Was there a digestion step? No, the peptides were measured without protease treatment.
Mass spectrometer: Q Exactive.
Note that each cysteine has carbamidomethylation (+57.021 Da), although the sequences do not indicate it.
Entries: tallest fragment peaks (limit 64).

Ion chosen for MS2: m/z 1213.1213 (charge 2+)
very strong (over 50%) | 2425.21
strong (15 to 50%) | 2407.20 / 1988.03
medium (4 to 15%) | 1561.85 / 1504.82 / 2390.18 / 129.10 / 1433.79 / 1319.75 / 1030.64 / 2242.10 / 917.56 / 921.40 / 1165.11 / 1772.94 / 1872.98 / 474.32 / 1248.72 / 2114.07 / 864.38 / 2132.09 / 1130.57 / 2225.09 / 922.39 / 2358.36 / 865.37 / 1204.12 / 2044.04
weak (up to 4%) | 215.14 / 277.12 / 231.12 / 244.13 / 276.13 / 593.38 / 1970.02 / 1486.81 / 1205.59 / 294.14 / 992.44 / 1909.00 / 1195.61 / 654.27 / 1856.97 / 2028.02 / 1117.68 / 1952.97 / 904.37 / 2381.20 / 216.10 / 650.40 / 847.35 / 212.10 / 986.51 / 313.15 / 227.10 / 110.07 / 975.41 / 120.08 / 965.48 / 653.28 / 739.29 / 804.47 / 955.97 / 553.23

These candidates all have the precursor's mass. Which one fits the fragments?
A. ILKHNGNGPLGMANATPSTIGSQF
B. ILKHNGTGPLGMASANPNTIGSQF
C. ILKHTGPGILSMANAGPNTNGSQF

C
b and y ions with a match: 4 for A, 4 for B and 20 for C.

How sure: 99%
Ion assignments:
1988.03,b(20)
1561.85,b(16)
1504.82,b(15)
1433.79,b(14)
1319.75,b(13)
1030.64,b(10)
2242.10,b(23)-H2O
917.56,b(9)
921.40,y(9)
1772.94,b(18)
474.32,b(4)-H2O
1248.72,b(12)
2114.07,b(22)-H2O
864.38,y(8)
2132.09,b(22)
1130.57,b(23)²⁺
1204.12,precursor-H2O²⁺
277.12,y(2)-NH3
276.13,y(2)-H2O
593.38,b(5)
1970.02,b(20)-H2O
1486.81,b(15)-H2O
294.14,y(2)
992.44,y(10)
1856.97,b(19)-NH3
2028.02,b(21)-NH3
1117.68,b(11)
904.37,y(9)-NH3
216.10,int NT
650.40,b(6)
847.35,y(8)-NH3
212.10,int PN
313.15,int PNT
110.07,imm H
975.41,y(10)-NH3
120.08,imm F
653.28,y(6)
804.47,b(8)